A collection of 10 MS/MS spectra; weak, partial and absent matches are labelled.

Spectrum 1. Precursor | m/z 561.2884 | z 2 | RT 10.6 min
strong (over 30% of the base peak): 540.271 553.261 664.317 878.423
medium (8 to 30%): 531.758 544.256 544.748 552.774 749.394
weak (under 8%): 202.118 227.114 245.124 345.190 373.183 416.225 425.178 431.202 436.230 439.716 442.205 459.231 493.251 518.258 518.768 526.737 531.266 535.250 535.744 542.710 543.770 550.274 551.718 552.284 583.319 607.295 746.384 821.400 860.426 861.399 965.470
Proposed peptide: SRGRGGGGGGFR picked at isotope +1 (prob. 90%)
Share of listed intensity explained: 13%; Bond coverage: 5 of 11; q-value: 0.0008; Precursor neutral mass: 1120.562 Da (M+1 peak)
Labelled peaks: 436.230 -> y4+ | 493.251 -> y5+ | 550.274 -> y6+ | 607.295 -> y7+ | 664.317 -> y8+ | 227.114 -> b2-NH3+

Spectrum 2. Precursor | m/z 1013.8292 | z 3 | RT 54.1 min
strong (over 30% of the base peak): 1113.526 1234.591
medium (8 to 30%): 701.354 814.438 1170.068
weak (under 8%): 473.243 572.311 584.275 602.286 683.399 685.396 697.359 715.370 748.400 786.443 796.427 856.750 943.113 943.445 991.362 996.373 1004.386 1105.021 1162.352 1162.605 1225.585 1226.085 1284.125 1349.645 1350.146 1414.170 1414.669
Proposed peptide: LVEMVEIPTNDFFIAC[Carbamidomethyl]QFHPEFLSR (prob. 90%)
Share of listed intensity explained: 91%; Bond coverage: 7 of 24; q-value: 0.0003; Precursor neutral mass: 3038.466 Da
Labelled peaks: 748.400 -> y6+ | 1113.526 -> y18++ | 1170.068 -> y19++ | 1234.591 -> y20++ | 1284.125 -> y21++ | 1349.645 -> y22++ | 1414.170 -> y23++ | 943.113 -> y23+++ | 473.243 -> b4+ | 572.311 -> b5+ | 701.354 -> b6+ | 814.438 -> b7+ | 1105.021 -> y18-NH3++ | 1225.585 -> y20-H2O++ | 1226.085 -> y20-NH3++ | 796.427 -> b7-H2O+ | 786.443 -> a7+ | 943.445 -> y23+++ iso1 | 1350.146 -> y22++ iso1 | 1414.669 -> y23++ iso1

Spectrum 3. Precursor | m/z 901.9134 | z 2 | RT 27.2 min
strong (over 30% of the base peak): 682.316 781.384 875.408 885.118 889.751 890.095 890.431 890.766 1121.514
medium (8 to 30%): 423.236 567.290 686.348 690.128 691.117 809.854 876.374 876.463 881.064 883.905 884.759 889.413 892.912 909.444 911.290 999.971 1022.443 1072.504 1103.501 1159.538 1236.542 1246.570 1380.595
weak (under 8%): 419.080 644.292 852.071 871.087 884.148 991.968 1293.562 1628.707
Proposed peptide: AIQDESSYQVDGSTFR (prob. 99%)
Share of listed intensity explained: 42%; Bond coverage: 11 of 15; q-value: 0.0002; Precursor neutral mass: 1801.812 Da
Labelled peaks: 423.236 -> y3+ | 567.290 -> y5+ | 682.316 -> y6+ | 781.384 -> y7+ | 909.444 -> y8+ | 1072.504 -> y9+ | 1159.538 -> y10+ | 1246.570 -> y11+ | 809.854 -> y14++ | 644.292 -> b6+ | 1022.443 -> b9+ | 1121.514 -> b10+ | 1236.542 -> b11+ | 1293.562 -> b12+ | 1380.595 -> b13+ | 1628.707 -> b15+ | 876.374 -> b8-H2O+ | 1103.501 -> b10-H2O+ | 892.912 -> precursor-H2O++

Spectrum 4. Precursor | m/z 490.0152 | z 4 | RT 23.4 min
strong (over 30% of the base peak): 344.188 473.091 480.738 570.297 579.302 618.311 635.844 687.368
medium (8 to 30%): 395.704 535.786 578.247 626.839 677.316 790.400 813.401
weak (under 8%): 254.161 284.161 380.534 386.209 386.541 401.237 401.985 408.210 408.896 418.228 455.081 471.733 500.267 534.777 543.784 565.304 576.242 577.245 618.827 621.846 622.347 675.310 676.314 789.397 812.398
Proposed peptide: RPKPDYELASIPT[Dehydrated]VSSSK (prob. 30%)
Precursor neutral mass: 1956.032 Da
Labelled peaks: 408.210 -> y4+ | 687.368 -> y7+ | 344.188 -> y7++ | 254.161 -> b2+ | 500.267 -> b8++ | 535.786 -> b9++ | 579.302 -> b10++ | 386.541 -> b10+++ | 635.844 -> b11++ | 570.297 -> b10-H2O++ | 626.839 -> b11-H2O++

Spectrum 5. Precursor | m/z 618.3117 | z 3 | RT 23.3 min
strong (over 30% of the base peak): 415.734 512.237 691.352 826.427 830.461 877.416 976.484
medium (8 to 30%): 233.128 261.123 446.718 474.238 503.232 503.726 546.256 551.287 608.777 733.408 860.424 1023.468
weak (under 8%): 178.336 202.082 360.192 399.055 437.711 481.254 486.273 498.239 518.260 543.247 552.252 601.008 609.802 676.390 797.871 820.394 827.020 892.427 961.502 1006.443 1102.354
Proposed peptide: SNPSHIGAQMPGSVTE[Methyl]VK (prob. 35%)
Precursor neutral mass: 1851.913 Da
Labelled peaks: 676.390 -> y6+ | 733.408 -> y7+ | 830.461 -> y8+ | 415.734 -> y8++ | 961.502 -> y9+ | 481.254 -> y9++ | 826.427 -> y16++ | 551.287 -> y16+++ | 202.082 -> b2+ | 892.427 -> b9+ | 446.718 -> b9++ | 1023.468 -> b10+ | 512.237 -> b10++ | 437.711 -> b9-H2O++ | 1006.443 -> b10-NH3+ | 503.232 -> b10-H2O++ | 503.726 -> b10-NH3++ | 552.252 -> b11-NH3++

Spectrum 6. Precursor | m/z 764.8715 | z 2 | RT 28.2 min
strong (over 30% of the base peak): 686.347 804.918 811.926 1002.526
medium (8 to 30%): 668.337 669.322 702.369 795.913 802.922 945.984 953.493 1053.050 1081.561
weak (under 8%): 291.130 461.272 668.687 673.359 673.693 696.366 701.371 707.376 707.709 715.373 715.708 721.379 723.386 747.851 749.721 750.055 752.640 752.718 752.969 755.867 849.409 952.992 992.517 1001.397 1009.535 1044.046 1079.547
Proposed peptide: SSFQSGNFNVINSK (prob. 60%)
Precursor neutral mass: 1527.728 Da
Labelled peaks: 461.272 -> y4+ | 992.517 -> y9+ | 1079.547 -> y10+ | 669.322 -> y12-NH3++ | 755.867 -> precursor-H2O++

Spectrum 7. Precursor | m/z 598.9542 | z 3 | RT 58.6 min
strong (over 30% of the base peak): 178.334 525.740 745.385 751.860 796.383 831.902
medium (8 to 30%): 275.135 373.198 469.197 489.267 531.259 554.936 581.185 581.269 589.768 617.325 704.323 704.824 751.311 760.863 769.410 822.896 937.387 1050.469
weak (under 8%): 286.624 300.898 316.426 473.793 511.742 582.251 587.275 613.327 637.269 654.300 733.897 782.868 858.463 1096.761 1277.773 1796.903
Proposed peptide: VC[Carbamidomethyl]N[Deamidated]YVNWIQQTIAAN (prob. 85%); or VC[Carbamidomethyl]NYVN[Deamidated]WIQQTIAAN (prob. 10%)
Share of listed intensity explained: 20%; Bond coverage: 7 of 14; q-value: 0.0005; Precursor neutral mass: 1793.841 Da
Labelled peaks, taking the likeliest candidate: 275.135 -> y3+ | 489.267 -> y5+ | 617.325 -> y6+ | 745.385 -> y7+ | 858.463 -> y8+ | 637.269 -> b5+ | 751.311 -> b6+ | 937.387 -> b7+ | 1050.469 -> b8+

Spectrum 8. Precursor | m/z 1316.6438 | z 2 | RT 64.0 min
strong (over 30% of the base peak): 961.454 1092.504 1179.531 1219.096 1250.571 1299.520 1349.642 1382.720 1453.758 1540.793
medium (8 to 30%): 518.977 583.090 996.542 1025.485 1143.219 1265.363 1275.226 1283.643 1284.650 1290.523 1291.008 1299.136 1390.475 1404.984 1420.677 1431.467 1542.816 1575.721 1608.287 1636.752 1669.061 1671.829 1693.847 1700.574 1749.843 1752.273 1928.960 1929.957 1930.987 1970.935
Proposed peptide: QAIDAGVDIIDTAVASMSGLTSQPSAN (prob. 90%)
Share of listed intensity explained: 57%; Bond coverage: 9 of 26; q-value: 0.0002; Precursor neutral mass: 2631.273 Da
Labelled peaks: 961.454 -> y10+ | 1092.504 -> y11+ | 1179.531 -> y12+ | 1250.571 -> y13+ | 1349.642 -> y14+ | 1420.677 -> y15+ | 1636.752 -> y17+ | 1749.843 -> y18+ | 996.542 -> b10+ | 1283.643 -> b13+ | 1382.720 -> b14+ | 1453.758 -> b15+ | 1540.793 -> b16+ | 1671.829 -> b17+ | 1928.960 -> b20+ | 1284.650 -> b13+ iso1 | 1929.957 -> b20+ iso1

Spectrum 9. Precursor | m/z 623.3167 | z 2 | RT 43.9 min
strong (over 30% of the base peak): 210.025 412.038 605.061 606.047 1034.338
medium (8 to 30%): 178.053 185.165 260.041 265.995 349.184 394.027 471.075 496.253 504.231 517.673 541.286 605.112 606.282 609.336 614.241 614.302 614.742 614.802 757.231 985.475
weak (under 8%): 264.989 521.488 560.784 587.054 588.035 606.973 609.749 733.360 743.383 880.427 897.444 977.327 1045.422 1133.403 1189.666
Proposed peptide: IFDNFLFSSR (prob. 80%)
Precursor neutral mass: 1244.619 Da
Labelled peaks: 349.184 -> y3+ | 496.253 -> y4+ | 609.336 -> y5+ | 985.475 -> y8+ | 897.444 -> b7+ | 733.360 -> b6-NH3+ | 880.427 -> b7-NH3+ | 614.802 -> precursor-NH3++

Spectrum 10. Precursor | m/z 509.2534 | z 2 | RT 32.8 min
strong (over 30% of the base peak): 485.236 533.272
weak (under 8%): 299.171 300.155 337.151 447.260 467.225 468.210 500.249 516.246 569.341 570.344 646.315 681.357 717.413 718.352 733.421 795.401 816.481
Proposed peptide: GEIGQPVNGF (prob. 85%)
Share of listed intensity explained: 94%; Bond coverage: 4 of 9; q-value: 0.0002; Precursor neutral mass: 1016.492 Da
Labelled peaks: 337.151 -> y3+ | 533.272 -> y5+ | 718.352 -> y7+ | 300.155 -> b3+ | 485.236 -> b5+ | 681.357 -> b7+ | 795.401 -> b8+ | 516.246 -> y5-NH3+ | 467.225 -> b5-H2O+ | 468.210 -> b5-NH3+ | 500.249 -> precursor-H2O++ | 299.171 -> int IGQ

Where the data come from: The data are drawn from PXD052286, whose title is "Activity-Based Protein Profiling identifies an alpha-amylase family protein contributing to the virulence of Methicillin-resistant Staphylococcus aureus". The sample derives from Staphylococcus aureus. Activity-based protein profiling was used to find active retaining glycosidases in methicillin-resistant Staphylococcus aureus as possible drug targets. Live USA300 JE2 cells were labelled with a cocktail of three biotinylated glycosidase probes or with DMSO vehicle, in three biological replicates, and the probe-bound proteins were enriched on streptavidin and identified by LC-MS/MS. Candidate enzymes were then tested by CRISPRi silencing for growth, biofilm formation and virulence. Live cells labelled with biotinylated probes (2 µM) or DMSO, lysed in RIPA, streptavidin enrichment, on-bead trypsin digestion, C18 cleanup; nanoLC C18 60 min gradient, Orbitrap Exploris 480 DDA Top20; Proteome Discoverer 2.5. Conditions of this sample: strain: USA300 JE2; material: cells; medium: tryptic soy agar with 100 mM MgCl2; time: 24 h growth; extract: streptavidin enrichment of probe-labelled proteins. Peptides were generated by digestion with trypsin. For these spectra the fragmentation method was CID.